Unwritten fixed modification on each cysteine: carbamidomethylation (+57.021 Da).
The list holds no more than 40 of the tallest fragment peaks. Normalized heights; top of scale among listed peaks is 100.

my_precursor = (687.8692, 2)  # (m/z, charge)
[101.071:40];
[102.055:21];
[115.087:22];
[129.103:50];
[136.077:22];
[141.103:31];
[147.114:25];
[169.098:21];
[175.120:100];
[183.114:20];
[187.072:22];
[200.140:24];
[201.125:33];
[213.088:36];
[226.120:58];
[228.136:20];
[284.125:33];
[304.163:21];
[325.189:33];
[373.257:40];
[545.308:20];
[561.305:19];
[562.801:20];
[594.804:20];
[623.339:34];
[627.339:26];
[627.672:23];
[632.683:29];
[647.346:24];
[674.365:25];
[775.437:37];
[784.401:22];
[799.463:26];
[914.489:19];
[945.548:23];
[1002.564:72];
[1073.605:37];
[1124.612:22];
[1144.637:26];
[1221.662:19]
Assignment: ETAAGGLTLKEER
Conf.: near certain, 99%
Also possible: -
Modifications: none
Theoretical neutral mass: 1373.7151 Da
Error: +6.4 ppm
Species: Homo sapiens
Stretches of unproven order: E1-T2, G6-L7, T8-L9, K10-E11
Fragment assignments: 102.055 a1; 175.120 y1; 213.088 b2-H2O; 228.136 internal GGL; 284.125 b3-H2O; 304.163 y2; 561.305 y4; 775.437 y6; 945.548 y8; 1002.564 y9; 1073.605 y10; 1144.637 y11

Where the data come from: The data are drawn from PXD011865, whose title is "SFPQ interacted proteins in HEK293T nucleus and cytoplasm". Organism of origin: Homo sapiens. Sample details: strain: HEK293T; material: cytoplasmic fraction; extract: anti-SFPQ immunoprecipitation. Proteins were digested with trypsin. Fragmentation by HCD; spectra measured on LTQ Orbitrap Elite.